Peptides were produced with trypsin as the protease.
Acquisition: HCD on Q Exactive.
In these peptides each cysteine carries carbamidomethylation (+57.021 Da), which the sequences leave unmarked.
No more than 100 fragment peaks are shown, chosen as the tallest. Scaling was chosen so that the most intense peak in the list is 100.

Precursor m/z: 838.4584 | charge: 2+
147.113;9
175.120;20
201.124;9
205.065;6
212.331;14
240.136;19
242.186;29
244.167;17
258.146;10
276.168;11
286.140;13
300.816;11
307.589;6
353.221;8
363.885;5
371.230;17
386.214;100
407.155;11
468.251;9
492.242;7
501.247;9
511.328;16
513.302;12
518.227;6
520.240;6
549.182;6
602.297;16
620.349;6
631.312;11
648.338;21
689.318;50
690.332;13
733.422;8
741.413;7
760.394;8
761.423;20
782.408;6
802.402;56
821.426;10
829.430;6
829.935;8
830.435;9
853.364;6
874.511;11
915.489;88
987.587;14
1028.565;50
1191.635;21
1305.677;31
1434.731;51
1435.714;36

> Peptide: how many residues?
Number of residues: 15.

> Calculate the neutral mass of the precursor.
1674.902 Da, calculated as (m/z − 1.00728) × 2.

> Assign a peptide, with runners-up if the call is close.
LKENYILLSTDGPGR
Confidence in the match: 99%

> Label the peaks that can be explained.
y1 (175.12) | y4 (386.21) | y5 (501.25) | y6 (602.30) | y7 (689.32) | y8 (802.40) | y9 (915.49) | y10 (1028.57) | y11 (1191.64) | y12 (1305.68) | y13 (1434.73) | b2 (242.19) | b3 (371.23) | b5 (648.34) | b6 (761.42) | b7 (874.51) | b8 (987.59) | b3-H2O (353.22) | b4-NH3 (468.25) | b5-NH3 (631.31) | a6 (733.42) | precursor-NH3++ (829.94) | LS internal (201.12) | KE-H2O internal (240.14) | KE internal (258.15) | ENY internal (407.16) | ENYI internal (520.24) | precursor-NH3++ 13C (830.44)

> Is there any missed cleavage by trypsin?
It contains 1, located after K2.

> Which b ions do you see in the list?
b2, b3, b5, b6, b7 and b8.

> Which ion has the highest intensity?
m/z 386.214 is due to y4, that is, the last 4 residues (GPGR), charge 1+.

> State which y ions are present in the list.
y1, y4, y5, y6, y7, y8, y9, y10, y11, y12 and y13.